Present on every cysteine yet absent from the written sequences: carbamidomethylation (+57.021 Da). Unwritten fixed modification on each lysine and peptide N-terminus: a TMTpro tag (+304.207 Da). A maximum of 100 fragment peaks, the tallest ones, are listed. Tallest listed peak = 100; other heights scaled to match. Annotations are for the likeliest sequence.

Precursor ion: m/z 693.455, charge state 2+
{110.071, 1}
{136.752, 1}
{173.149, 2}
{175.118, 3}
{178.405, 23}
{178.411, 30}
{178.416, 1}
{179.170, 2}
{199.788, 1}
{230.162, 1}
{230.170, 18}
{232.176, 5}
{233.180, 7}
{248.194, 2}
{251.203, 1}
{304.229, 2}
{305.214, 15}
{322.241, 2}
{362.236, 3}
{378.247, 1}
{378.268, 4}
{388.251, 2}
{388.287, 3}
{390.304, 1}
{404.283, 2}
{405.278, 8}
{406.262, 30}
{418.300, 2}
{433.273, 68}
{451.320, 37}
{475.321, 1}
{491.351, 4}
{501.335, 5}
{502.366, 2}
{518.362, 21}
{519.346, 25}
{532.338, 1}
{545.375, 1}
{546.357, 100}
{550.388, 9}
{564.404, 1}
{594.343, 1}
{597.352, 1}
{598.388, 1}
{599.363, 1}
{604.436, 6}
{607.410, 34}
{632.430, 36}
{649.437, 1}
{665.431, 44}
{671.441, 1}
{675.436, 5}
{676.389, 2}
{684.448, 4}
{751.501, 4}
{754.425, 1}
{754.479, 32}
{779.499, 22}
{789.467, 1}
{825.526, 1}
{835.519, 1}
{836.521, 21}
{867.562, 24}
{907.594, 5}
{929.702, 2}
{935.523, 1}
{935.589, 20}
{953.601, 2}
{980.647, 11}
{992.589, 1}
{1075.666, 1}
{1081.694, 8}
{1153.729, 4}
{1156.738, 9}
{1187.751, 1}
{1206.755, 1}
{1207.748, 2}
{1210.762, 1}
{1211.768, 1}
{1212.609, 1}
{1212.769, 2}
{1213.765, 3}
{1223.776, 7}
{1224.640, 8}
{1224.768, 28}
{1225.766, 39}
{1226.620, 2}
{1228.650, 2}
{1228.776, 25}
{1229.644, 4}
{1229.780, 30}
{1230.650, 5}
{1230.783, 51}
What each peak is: y1 +K (451.320) | y2 +V (550.388) | y3 +G (607.410) | y4 +F (754.479) | y5 +L (867.562) | y6 +I (980.647) | b1 +T (406.262) | b2 +I (519.346) | b3 +L (632.430) | b4 +F (779.499) | b5 +G (836.521) | b6 +V (935.589) | b2-H2O (501.335) | a1 (378.268) | a2 (491.351) | a3 (604.436) | a4 (751.501) | a6 (907.594) | precursor-H2O^2+ (684.448) | cleaved tag (305.214)
Peptide call: TILFGVK, confident, 99%
Modified residues: only the fixed ones
Chemical formula: C54[13C]14H114N10[15N]4O15
Matched intensity: 36%
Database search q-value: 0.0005
Protein match: Endoplasmic reticulum transmembrane helix translocase (ATP13A1, Q9HD20)
Neutral mass: 1384.895 Da
Residues whose order the peaks leave open: none

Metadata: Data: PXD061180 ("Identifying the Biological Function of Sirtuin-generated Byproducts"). Source species: Homo sapiens. Sample conditions: strain: HCT116; material: cell lysate; extract: soluble fraction after 48-58 °C heat gradient; multiplexed treatments: water control, O-acetyl-ADP-ribose, ADP-ribose, nicotinamide, NAD, AMP (1 mM each). The protease here was trypsin. Spectra from Orbitrap Fusion Lumos, fragmentation method HCD.